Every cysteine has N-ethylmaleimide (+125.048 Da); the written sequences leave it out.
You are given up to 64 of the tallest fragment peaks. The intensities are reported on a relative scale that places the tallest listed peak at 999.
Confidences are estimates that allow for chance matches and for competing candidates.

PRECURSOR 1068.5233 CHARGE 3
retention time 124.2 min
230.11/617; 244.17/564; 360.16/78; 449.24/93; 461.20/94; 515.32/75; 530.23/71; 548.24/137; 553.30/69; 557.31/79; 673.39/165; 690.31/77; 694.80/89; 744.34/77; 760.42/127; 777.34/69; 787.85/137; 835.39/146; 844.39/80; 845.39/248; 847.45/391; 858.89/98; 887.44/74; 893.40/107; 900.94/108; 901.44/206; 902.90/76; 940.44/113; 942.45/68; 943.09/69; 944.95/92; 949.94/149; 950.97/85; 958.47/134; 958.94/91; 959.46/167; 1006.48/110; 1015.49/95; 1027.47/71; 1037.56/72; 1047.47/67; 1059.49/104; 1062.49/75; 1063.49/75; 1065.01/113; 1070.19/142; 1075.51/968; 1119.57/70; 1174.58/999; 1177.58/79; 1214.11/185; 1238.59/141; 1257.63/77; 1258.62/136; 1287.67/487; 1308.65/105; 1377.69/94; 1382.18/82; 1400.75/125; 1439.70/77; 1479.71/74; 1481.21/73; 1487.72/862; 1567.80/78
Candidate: TQPDFTSPAANKDEDVSLIVCSSGTTGLPK (90%)
Modified residues: only the fixed ones; Formula: C137H219N35O51S; Calculated monoisotopic mass: 3202.5340 Da; Mass error: +4.4 ppm; Matched intensity: 64%; Backbone bonds with an ion: 14 of 29; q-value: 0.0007; Protein match: Luciferin 4-monooxygenase (Dmel\CG6178, Q9VCC6); Protein positions: 178-207; Taxon: Drosophila melanogaster; Measured neutral mass: 3202.548 Da; Residues whose order the peaks leave open: T1-Q2, P3-T6, P8-K12, D13-V16, G24-T25, T26-L28, P29-K30
Peak labels: 230.11 is b2, 244.17 is y2, 360.16 is int PDF, 461.20 is int PDFT, 515.32 is y5, 548.24 is int PDFTS, 673.39 is y7, 690.31 is b6, 760.42 is y8, 777.34 is b7, 847.45 is y9, 858.89 is b16^2+, 893.40 is b17-H2O^2+, 949.94 is b18-H2O^2+, 958.94 is b18^2+, 1006.48 is b19-H2O^2+, 1015.49 is b19^2+, 1075.51 is y10, 1174.58 is y11, 1214.11 is y23^2+, 1257.63 is y24^2+, 1258.62 is b12, 1287.67 is y12, 1400.75 is y13, 1487.72 is y28^2+

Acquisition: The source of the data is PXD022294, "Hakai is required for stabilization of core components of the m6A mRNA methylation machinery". The sample material stems from Drosophila melanogaster. Experimental condition: strain: S2R+; material: cells; silac mix: Hakai knockdown (heavy) vs lacZ control knockdown (light), forward. The sample was digested using trypsin. These are HCD spectra acquired on Q Exactive Plus.